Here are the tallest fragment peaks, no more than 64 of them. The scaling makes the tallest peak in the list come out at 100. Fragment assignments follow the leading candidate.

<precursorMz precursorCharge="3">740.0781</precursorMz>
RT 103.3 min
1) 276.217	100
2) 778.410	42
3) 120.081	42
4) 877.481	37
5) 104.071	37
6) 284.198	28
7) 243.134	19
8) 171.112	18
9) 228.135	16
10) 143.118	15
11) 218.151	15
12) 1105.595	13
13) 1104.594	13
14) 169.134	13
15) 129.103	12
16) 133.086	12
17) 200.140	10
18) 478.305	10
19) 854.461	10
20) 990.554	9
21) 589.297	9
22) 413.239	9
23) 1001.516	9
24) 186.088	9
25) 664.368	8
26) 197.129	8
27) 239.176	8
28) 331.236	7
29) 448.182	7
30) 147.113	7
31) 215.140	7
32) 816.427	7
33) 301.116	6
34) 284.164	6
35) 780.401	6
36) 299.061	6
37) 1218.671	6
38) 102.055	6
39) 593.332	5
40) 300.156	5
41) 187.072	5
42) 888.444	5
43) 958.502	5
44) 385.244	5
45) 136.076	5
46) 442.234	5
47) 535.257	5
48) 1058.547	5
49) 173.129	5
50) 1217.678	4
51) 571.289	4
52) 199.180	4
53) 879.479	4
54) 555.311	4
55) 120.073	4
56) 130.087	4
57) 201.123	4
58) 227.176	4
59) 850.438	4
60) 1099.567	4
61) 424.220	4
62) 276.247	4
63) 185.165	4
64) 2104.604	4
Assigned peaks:
- y1 +K, 147.11
- y2 +A, 218.15
- y3 +I, 331.24
- y4 +F, 478.31
- y5 +D, 593.33
- y6 +A, 664.37
- y7 +N, 778.41
- y8 +V, 877.48
- y9 +L, 990.55
- y10 +N, 1104.59
- y11 +I, 1217.68
- b2 +GL, 171.11
- b3 +I, 284.20
- b4 +E, 413.24
- b9, 854.46
- b10 +F, 1001.52
- y1-H2O, 129.10
- y1-NH3, 130.09
- y2-H2O, 200.14
- y2-NH3, 201.12
- a2, 143.12
- a4, 385.24
- internal PV-CO, 169.13
- internal NA, 186.09
- internal AD, 187.07
- internal PV, 197.13
- internal LI-CO, 199.18
- internal IE-CO, 215.14
- internal LI, 227.18
- internal IN, 228.14
- internal IE, 243.13
- internal NAD, 301.12
- internal PVSSA, 442.23
- internal NADF, 448.18
- internal PVSSAF, 589.30
- immonium E, 102.06
- immonium F, 120.08
- y10 13C, 1105.60
- y11 13C, 1218.67
Assignment: GLIEPVSSAFINLVNADFIAK (high, 99%)
PTMs: none
Calculated monoisotopic mass: 2217.2045 Da
Precursor error: +3.6 ppm
Backbone bonds with an ion: 15 of 20
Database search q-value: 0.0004
Taxon: Marchantia polymorpha

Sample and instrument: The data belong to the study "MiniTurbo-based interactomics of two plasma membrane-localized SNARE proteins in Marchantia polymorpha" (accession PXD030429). The sample originates from Marchantia polymorpha. The enzyme used for digestion was trypsin. Recorded with HCD fragmentation (instrument: Q Exactive).